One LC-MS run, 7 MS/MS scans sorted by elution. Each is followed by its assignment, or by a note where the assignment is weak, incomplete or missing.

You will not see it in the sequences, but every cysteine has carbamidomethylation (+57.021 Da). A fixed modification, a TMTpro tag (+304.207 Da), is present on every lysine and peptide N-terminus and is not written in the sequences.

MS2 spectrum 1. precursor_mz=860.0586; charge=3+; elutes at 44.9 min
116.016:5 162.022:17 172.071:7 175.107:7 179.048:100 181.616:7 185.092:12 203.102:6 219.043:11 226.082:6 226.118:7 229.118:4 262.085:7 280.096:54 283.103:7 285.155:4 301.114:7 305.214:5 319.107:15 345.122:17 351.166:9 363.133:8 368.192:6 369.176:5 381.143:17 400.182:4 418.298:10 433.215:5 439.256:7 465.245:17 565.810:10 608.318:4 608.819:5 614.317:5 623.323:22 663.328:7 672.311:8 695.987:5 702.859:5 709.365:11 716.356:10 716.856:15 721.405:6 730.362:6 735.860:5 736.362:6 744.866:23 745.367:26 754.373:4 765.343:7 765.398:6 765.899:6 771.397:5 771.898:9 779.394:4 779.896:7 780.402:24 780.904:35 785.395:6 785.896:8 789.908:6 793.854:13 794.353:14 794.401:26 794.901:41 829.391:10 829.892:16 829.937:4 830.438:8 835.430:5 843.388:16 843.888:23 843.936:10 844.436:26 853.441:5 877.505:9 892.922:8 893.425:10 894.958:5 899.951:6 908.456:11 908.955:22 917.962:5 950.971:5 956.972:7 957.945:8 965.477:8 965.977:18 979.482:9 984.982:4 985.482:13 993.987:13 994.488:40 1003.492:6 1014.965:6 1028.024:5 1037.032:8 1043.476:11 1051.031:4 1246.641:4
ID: LSSERPSS[Phospho]DGEGVVENGITTC, 55%; alternatively LSSERPS[Phospho]SDGEGVVENGITTC, 45%
Protein's organism: Homo sapiens
Annotation for the first candidate:
| m/z | ion |
|---|---|
| 179.048 | y(1) |
| 280.096 | y(2) |
| 794.901 | b(13)-H3PO4++ isotope |
| 745.367 | b(12)-H3PO4++ isotope |
| 794.401 | b(13)-H3PO4++ |
| 843.888 | b(13)++ isotope |
| 744.866 | b(12)-H3PO4++ |
| 623.323 | b(9)-H3PO4++ |
| 908.955 | b(15)-H3PO4++ isotope |
| 381.143 | y(3) |
| 843.388 | b(13)++ |
| 716.856 | b(11)-H3PO4++ isotope |
| 794.353 | b(12)++ isotope |
| 793.854 | b(12)++ |
| 993.987 | b(17)-H3PO4++ |
| 908.456 | b(15)-H3PO4++ |
| 843.936 | b(14)-H3PO4++ |
| 716.356 | b(11)-H3PO4++ |
| 893.425 | b(14)++ isotope |
| 565.810 | b(8)-H3PO4++ |
| 418.298 | b(1) |
| 877.505 | b(5) |
| 892.922 | b(14)++ |
| 672.311 | b(9)++ |
| 965.477 | b(16)-H3PO4++ |
| 363.133 | y(3)-H2O |
| 765.343 | b(11)++ |
| 283.103 | internal-ENG-H2O |
| 301.114 | internal-ENG |
| 262.085 | y(2)-H2O |
| 439.256 | b(5)++ |
| 721.405 | b(4) |
| 305.214 | whole tag |
| 285.155 | internal-NGI |
| 400.182 | internal-VENG |

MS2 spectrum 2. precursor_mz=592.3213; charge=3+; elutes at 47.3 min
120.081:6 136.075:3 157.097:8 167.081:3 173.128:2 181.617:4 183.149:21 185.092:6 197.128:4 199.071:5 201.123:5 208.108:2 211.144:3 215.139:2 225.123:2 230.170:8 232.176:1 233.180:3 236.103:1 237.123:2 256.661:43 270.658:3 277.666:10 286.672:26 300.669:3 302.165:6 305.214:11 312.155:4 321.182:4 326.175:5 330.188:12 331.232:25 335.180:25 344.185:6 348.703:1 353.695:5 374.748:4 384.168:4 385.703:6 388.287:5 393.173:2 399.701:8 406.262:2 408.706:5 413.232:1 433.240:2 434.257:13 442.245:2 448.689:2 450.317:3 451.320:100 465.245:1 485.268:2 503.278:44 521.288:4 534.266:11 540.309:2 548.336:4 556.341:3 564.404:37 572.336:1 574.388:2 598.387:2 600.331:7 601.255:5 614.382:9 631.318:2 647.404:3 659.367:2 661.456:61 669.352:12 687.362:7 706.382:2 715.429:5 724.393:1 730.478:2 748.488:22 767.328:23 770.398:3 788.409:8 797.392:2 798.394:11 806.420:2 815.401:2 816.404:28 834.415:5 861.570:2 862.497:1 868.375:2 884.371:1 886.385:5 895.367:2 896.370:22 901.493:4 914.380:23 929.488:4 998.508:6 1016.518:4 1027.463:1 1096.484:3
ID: ES[Phospho]PSEISPIK, 99%
Protein's organism: Homo sapiens | Termini: one end was not made by the enzyme
Annotation:
| m/z | ion |
|---|---|
| 451.320 | y(1) |
| 661.456 | y(3) |
| 503.278 | b(2)-H3PO4 |
| 564.404 | y(2) |
| 816.404 | b(5)-H3PO4 |
| 331.232 | y(3)++ |
| 767.328 | b(4)-H2O |
| 914.380 | b(5) |
| 896.370 | b(5)-H2O |
| 748.488 | y(4) |
| 183.149 | internal-PI-CO |
| 434.257 | b(1) |
| 305.214 | whole tag |
| 157.097 | internal-PS-CO |
| 687.362 | b(4)-H3PO4 |
| 600.331 | b(3)-H3PO4 |
| 185.092 | internal-PS |
| 601.255 | b(2) |
| 201.123 | internal-IS |
| 886.385 | a(5) |
| 929.488 | b(6)-H3PO4 |
| 374.748 | y(4)++ |
| 1016.518 | b(7)-H3PO4 |
| 211.144 | internal-PI |
| 167.081 | internal-PS-H2O |
| 1096.484 | b(7)-H2O |
| 406.262 | a(1) |
| 861.570 | y(5) |
| 173.128 | internal-IS-CO |
| 730.478 | y(4)-H2O |
| 1027.463 | b(6) |

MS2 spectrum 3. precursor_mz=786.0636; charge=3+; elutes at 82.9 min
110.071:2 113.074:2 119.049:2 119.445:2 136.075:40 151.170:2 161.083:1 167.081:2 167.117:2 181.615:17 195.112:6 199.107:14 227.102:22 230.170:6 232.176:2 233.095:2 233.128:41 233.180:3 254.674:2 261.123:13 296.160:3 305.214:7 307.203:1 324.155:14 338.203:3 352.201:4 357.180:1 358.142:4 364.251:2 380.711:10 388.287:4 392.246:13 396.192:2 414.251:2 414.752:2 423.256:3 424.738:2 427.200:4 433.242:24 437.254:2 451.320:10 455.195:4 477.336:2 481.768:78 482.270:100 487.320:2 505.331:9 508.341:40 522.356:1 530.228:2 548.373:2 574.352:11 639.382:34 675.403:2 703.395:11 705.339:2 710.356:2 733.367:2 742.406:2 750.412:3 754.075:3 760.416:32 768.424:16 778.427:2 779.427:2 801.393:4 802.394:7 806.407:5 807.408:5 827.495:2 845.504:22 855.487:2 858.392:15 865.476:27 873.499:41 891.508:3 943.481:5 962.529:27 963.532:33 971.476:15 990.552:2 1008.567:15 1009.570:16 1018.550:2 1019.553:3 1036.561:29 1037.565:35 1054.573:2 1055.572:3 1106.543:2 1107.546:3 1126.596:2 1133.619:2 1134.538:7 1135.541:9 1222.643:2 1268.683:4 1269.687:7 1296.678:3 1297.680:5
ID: SLS[Phospho]EGLYPYPPEMGK, 99%
Protein's organism: Homo sapiens
Annotation:
| m/z | ion |
|---|---|
| 481.768 | y(6)++ |
| 233.128 | internal-YP-CO |
| 873.499 | b(6)-H3PO4 |
| 508.341 | y(2) |
| 136.075 | Imm-Y |
| 1037.565 | b(7)-H3PO4 isotope |
| 639.382 | y(3) |
| 963.532 | y(6) isotope |
| 760.416 | b(5)-H3PO4 |
| 1036.561 | b(7)-H3PO4 |
| 962.529 | y(6) |
| 865.476 | y(5) |
| 433.242 | y(5)++ |
| 227.102 | internal-PE |
| 768.424 | y(4) |
| 858.392 | b(5) |
| 971.476 | b(6) |
| 199.107 | internal-PE-CO |
| 324.155 | internal-PPE |
| 392.246 | b(1) |
| 261.123 | internal-YP |
| 703.395 | b(4)-H3PO4 |
| 574.352 | b(3)-H3PO4 |
| 451.320 | y(1) |
| 1135.541 | b(7) isotope |
| 505.331 | b(2) |
| 305.214 | whole tag |
| 1134.538 | b(7) |
| 195.112 | internal-PP |
| 943.481 | a(6) |
| 358.142 | internal-PEM |
| 455.195 | internal-PPEM |
| 750.412 | y(4)-H2O |
| 1296.678 | b(9)-H3PO4 |
| 1107.546 | a(7) isotope |
| 1106.543 | a(7) |
| 167.117 | internal-PP-CO |
| 254.674 | y(2)++ |
| 477.336 | a(2) |
| 1222.643 | y(8) |
| 487.320 | b(2)-H2O |
| 1133.619 | b(8)-H3PO4 |
| 364.251 | a(1) |

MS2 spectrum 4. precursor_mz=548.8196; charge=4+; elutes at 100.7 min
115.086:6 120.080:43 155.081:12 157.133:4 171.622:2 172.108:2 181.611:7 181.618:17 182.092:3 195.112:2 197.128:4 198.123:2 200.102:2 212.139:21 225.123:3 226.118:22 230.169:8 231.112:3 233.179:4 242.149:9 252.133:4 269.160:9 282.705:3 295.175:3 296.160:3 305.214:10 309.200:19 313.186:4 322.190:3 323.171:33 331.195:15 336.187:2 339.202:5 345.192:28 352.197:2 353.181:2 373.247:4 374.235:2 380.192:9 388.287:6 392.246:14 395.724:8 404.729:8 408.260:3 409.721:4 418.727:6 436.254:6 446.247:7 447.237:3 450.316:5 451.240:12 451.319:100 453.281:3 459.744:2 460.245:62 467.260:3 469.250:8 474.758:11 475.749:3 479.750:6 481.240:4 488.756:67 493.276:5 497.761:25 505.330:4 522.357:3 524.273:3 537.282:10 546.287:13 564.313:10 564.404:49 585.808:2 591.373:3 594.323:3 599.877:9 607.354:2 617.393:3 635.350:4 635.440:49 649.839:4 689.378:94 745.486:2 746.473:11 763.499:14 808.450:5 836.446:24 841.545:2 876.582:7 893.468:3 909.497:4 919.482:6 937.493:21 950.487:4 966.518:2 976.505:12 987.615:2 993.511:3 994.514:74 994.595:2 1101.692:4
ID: SLS[Dehydrated]DFTGPPQLQALK, 85%; alternatively SLSD[Dehydrated]FTGPPQLQALK, 5%
Protein's organism: Homo sapiens
Annotation for the first candidate:
| m/z | ion |
|---|---|
| 451.319 | y(1) |
| 689.378 | b(4) |
| 994.514 | b(7) |
| 635.440 | y(3) |
| 564.404 | y(2) |
| 120.080 | Imm-F |
| 323.171 | internal-PPQ |
| 836.446 | b(5) |
| 226.118 | internal-PQ |
| 937.493 | b(6) |
| 392.246 | b(1) |
| 763.499 | y(4) |
| 976.505 | b(7)-H2O |
| 155.081 | internal-GP |
| 746.473 | y(4)-NH3 |
| 305.214 | whole tag |
| 564.313 | internal-PPQLQ |
| 599.877 | y(8)++ |
| 380.192 | internal-GPPQ |
| 242.149 | internal-QL |
| 876.582 | y(5) |
| 919.482 | b(6)-H2O |
| 436.254 | internal-PPQL |
| 808.450 | a(5) |
| 339.202 | internal-PQL |
| 635.350 | internal-PPQLQA |
| 252.133 | internal-GPP |
| 505.330 | b(2) |
| 313.186 | internal-LQA |
| 1101.692 | y(7) |
| 909.497 | a(6) |
| 467.260 | internal-PQLQ |
| 282.705 | y(2)++ |
| 745.486 | y(4)-H2O |
| 198.123 | internal-PQ-CO |
| 353.181 | internal-TGPP |
| 200.102 | internal-QA |
| 966.518 | a(7) |
| 172.108 | internal-QA-CO |
| 195.112 | internal-PP |
| 987.615 | y(6)-NH3 |

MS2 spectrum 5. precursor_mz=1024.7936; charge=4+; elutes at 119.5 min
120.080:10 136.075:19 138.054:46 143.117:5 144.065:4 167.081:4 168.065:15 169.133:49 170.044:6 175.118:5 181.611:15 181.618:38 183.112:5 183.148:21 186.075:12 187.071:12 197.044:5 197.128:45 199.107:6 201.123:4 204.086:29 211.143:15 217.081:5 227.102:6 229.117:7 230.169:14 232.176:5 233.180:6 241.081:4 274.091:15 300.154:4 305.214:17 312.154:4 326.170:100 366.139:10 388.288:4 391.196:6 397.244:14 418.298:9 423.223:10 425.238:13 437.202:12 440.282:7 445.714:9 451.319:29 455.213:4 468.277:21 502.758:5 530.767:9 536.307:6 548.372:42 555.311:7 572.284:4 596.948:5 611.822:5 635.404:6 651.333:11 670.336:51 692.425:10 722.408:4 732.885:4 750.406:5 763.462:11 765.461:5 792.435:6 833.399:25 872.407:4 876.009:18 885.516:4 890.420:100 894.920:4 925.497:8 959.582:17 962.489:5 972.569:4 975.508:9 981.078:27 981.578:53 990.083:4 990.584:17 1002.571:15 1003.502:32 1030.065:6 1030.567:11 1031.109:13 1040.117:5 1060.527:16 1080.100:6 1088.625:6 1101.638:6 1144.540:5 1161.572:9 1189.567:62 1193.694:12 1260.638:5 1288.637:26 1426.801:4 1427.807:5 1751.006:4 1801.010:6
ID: YSDYGIGEVPVEPLDVPLPSTIRPAS[Phospho]PVAGSPK, 80%; alternatively YSDYGIGEVPVEPLDVPLPS[Phospho]TIRPASPVAGSPK, 15%; alternatively YSDYGIGEVPVEPLDVPLPST[Phospho]IRPASPVAGSPK, 5%
Protein's organism: Homo sapiens
Annotation for the first candidate:
| m/z | ion |
|---|---|
| 326.170 | internal-EVP |
| 890.420 | b(5) |
| 1189.567 | b(8) |
| 981.578 | y(17)-H3PO4++ isotope |
| 670.336 | b(3) |
| 548.372 | y(2) |
| 1003.502 | b(6) |
| 451.319 | y(1) |
| 981.078 | y(17)-H3PO4++ |
| 1288.637 | b(9) |
| 833.399 | b(4) |
| 468.277 | b(1) |
| 136.075 | Imm-Y |
| 876.009 | y(15)-H3PO4++ |
| 305.214 | whole tag |
| 959.582 | y(7) |
| 1060.527 | b(7) |
| 425.238 | internal-EVPV |
| 763.462 | y(5) |
| 651.333 | internal-PVEPLD |
| 1030.567 | y(17)++ isotope |
| 692.425 | y(4) |
| 423.223 | internal-PVEP |
| 1161.572 | a(8) |
| 975.508 | a(6) |
| 440.282 | a(1) |
| 555.311 | b(2) |
| 1030.065 | y(17)++ |
| 635.404 | y(3) |
| 391.196 | internal-YGIG |
| 536.307 | internal-PVEPL |
| 1260.638 | a(9) |
| 455.213 | internal-EPLD |
| 312.154 | internal-DVP |
| 1751.006 | y(15)-H3PO4 |
| 300.154 | internal-IGE |
| 872.407 | b(5)-H2O |

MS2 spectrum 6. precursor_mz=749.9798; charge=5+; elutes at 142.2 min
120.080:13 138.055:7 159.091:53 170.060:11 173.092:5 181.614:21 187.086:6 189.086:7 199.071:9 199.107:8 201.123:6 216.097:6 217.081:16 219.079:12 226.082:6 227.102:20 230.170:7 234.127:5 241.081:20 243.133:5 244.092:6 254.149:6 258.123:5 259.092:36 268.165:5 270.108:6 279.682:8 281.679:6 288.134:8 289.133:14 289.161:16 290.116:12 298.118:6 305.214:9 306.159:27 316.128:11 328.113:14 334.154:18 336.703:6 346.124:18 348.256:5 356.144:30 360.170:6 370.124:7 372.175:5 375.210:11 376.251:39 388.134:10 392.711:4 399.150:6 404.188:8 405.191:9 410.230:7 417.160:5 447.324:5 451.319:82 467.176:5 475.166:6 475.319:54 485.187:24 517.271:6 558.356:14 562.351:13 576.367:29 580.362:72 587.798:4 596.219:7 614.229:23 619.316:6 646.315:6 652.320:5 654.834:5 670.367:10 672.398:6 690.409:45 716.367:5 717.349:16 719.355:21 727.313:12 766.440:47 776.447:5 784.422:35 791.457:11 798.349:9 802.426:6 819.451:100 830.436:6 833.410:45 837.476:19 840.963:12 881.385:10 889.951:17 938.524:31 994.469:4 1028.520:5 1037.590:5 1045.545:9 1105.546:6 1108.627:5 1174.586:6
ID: AVTNEPEEEELATLSEEEIAM[Oxidation]AVTAWEK picked at isotope +2, 99%
Protein's organism: Homo sapiens
Annotation:
| m/z | ion |
|---|---|
| 819.451 | b(5) |
| 451.319 | y(1) |
| 580.362 | y(2) |
| 475.319 | b(2) |
| 159.091 | Imm-W |
| 766.440 | y(3) |
| 690.409 | b(4) |
| 376.251 | b(1) |
| 259.092 | internal-EE |
| 938.524 | y(5) |
| 356.144 | internal-EPE |
| 576.367 | b(3) |
| 485.187 | internal-EPEE |
| 614.229 | internal-PEEEE |
| 227.102 | internal-EP |
| 241.081 | internal-EE-H2O |
| 837.476 | y(4) |
| 346.124 | internal-SEE |
| 217.081 | internal-SE |
| 328.113 | internal-SEE-H2O |
| 558.356 | b(3)-H2O |
| 562.351 | y(2)-H2O |
| 727.313 | internal-PEEEEL |
| 219.079 | internal-AM[Oxidation] |
| 290.116 | internal-AM[Oxidation]A |
| 375.210 | y(3)-NH3++ |
| 791.457 | a(5) |
| 316.128 | internal-WE |
| 388.134 | internal-EEE |
| 305.214 | whole tag |
| 199.071 | internal-SE-H2O |
| 1045.545 | b(7) |
| 288.134 | internal-WE-CO |
| 199.107 | internal-EP-CO |
| 370.124 | internal-EEE-H2O |
| 189.086 | internal-SE-CO |
| 1174.586 | b(8) |
| 298.118 | internal-WE-H2O |
| 244.092 | internal-NE |
| 802.426 | b(5)-NH3 |
| 475.166 | internal-SEEE |
| 201.123 | internal-VT |
| 672.398 | b(4)-H2O |
| 226.082 | internal-NE-H2O |
| 281.679 | y(2)-H2O++ |
| 216.097 | internal-TN |
| 447.324 | a(2) |
| 372.175 | internal-EEL |
| 258.123 | internal-AW |
| 173.092 | internal-AT |
| 1028.520 | b(7)-NH3 |
| 1037.590 | y(6) |
| 1108.627 | y(7) |
| 348.256 | a(1) |
| 243.133 | internal-EL |

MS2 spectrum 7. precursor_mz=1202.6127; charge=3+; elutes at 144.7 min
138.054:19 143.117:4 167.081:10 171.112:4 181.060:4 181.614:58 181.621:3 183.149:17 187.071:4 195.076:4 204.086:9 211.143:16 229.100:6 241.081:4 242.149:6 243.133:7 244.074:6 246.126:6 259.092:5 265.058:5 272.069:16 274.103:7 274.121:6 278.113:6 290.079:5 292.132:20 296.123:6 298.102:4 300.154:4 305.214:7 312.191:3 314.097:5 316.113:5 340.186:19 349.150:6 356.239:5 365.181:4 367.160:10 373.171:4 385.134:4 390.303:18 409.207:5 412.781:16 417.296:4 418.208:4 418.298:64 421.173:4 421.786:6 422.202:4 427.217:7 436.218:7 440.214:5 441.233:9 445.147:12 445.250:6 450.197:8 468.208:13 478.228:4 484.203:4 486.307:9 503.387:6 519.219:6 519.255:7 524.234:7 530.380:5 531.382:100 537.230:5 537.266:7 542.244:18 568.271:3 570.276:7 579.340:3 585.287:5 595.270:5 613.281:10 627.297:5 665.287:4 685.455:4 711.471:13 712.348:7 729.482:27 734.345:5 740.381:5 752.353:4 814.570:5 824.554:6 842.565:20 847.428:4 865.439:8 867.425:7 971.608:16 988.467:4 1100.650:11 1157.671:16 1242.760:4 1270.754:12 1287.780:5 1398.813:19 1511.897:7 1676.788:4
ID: IIPTLEEGLQLPS[Phospho]PTATSQLPLESDAVECL, 50%; alternatively IIPTLEEGLQLPSPTATS[Phospho]QLPLESDAVECL, 15%; alternatively IIPTLEEGLQLPSPTATSQLPLES[Phospho]DAVECL, 10%; alternatively IIPTLEEGLQLPSPTAT[Phospho]SQLPLESDAVECL, 5%
Protein's organism: Homo sapiens
Annotation for the first candidate:
| m/z | ion |
|---|---|
| 531.382 | b(2) |
| 418.298 | b(1) |
| 729.482 | b(4) |
| 842.565 | b(5) |
| 292.132 | y(2) |
| 1398.813 | b(10) |
| 340.186 | internal-PLE |
| 390.303 | a(1) |
| 542.244 | internal-PLESD |
| 1157.671 | b(8) |
| 971.608 | b(6) |
| 711.471 | b(4)-H2O |
| 1270.754 | b(9) |
| 1100.650 | b(7) |
| 613.281 | internal-PLESDA |
| 441.233 | internal-PTLE |
| 274.103 | internal-SDA |
| 1511.897 | b(11) |
| 570.276 | internal-PTLEE |
| 305.214 | whole tag |
| 427.217 | internal-PLES |
| 503.387 | a(2) |
| 824.554 | b(5)-H2O |
| 274.121 | y(2)-H2O |
| 814.570 | a(5) |
| 316.113 | internal-EEG |
| 627.297 | internal-PTLEEG |
| 1242.760 | a(9) |
| 373.171 | internal-SDAV |
| 298.102 | internal-EEG-H2O |
| 300.154 | internal-EGL |
| 421.173 | y(3) |
| 312.191 | internal-IPT |

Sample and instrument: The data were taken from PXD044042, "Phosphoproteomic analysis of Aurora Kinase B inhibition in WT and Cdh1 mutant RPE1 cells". Sample organism: Homo sapiens. The sample: strain: RPE1; material: cells; tmt mix: wild type and Cdh1 mutant, barasertib and untreated. Peptides were produced with trypsin as the protease. Run on Orbitrap Eclipse, fragmented with HCD.